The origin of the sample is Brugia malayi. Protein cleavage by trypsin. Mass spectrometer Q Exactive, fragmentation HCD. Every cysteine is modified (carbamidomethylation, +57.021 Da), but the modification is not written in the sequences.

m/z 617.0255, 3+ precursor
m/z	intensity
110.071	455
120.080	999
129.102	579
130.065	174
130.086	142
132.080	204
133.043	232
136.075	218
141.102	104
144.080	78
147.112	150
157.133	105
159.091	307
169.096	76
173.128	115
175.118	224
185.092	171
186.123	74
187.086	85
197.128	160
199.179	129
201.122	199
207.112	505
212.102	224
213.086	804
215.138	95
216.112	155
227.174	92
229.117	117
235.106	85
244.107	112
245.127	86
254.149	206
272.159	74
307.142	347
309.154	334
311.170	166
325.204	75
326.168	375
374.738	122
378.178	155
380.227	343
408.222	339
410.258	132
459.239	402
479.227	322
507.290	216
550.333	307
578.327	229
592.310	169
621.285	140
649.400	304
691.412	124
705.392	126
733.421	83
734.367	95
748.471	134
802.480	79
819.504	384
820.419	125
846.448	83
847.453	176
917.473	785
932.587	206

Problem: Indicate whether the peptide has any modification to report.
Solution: Negative.

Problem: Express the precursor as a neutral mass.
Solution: (m/z − 1.00728) × 3 = 1848.055 Da.

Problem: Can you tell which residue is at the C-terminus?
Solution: K (lysine).

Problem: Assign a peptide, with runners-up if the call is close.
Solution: KLPPNVVAIPDLLTACK
Chance of being right: 0.99

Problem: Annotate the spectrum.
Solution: 917.473: y8, 129.102: y1-H2O, 459.239: y8^2, 819.504: b8, 326.168: internal IPD, 307.142: y2, 408.222: internal PPNV, 309.154: internal PPN, 479.227: y4, 550.333: b5, 649.400: b6, 133.043: imm(C(cam)), 578.327: internal PPNVVA, 507.290: internal PPNVV, 932.587: b9, 592.310: y5, 311.170: internal PNV, 378.178: y3, 147.112: y1, 130.086: y1-NH3, 748.471: b7, 410.258: b8^2, 705.392: y6, 820.419: y7, 374.738: b7^2, 802.480: b8-NH3, 325.204: b6^2

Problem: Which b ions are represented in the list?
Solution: b5, b6, b7, b8 and b9.

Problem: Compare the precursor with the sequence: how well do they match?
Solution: Calculated m/z 617.0254 implies an error of +0.2 ppm.